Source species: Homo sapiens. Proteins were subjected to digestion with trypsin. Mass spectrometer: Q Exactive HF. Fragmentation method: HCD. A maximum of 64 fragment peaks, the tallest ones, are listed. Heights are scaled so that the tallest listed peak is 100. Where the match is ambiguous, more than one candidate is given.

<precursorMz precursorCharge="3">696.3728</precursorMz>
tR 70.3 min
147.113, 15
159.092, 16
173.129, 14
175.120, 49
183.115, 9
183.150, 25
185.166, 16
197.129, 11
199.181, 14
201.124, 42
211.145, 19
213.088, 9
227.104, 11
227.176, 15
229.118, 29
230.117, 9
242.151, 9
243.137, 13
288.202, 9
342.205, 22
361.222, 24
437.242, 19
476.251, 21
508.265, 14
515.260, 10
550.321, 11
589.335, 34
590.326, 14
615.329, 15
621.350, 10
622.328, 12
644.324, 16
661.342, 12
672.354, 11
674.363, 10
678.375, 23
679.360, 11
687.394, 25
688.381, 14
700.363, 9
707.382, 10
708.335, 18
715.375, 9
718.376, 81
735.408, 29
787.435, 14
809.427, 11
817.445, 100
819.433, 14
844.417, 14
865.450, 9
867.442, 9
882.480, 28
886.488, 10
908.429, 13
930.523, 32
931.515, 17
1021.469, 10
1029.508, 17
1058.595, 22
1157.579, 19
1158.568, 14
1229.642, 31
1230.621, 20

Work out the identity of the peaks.
y1 at 175.120, y3 at 361.222, y4 at 476.251, y5 at 589.335, y6 at 718.376, y7 at 817.445, y8 at 930.523, y9 at 1058.595, b2 at 211.145, b4 at 437.242, b5 at 550.321, b6 at 621.350, b7 at 735.408, b8 at 882.480, b9 at 1029.508, b10 at 1157.579, y4-NH3++ at 230.117, y6-H2O at 700.363, b8-NH3 at 865.450, a2 at 183.150, internal VE-CO at 201.124, internal PE at 227.104, internal VE at 229.118, internal QL at 242.151, internal EI at 243.137, internal LVE at 342.205

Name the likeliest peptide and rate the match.
LPPEIANFM[Oxidation]QLVELDVSR, high

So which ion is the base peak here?
The peak at m/z 817.445 is assigned to y7, which represents the last 7 residues (VELDVSR), charge 1+.

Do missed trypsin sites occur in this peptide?
No missed cleavages.

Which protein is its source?
Leucine-rich repeat-containing protein 1 (LRRC1, Q9BTT6), residues 74 to 91.

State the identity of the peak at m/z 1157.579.
At m/z 1157.579: b10, corresponding to the first 10 residues (LPPEIANFMQ), charge 1+.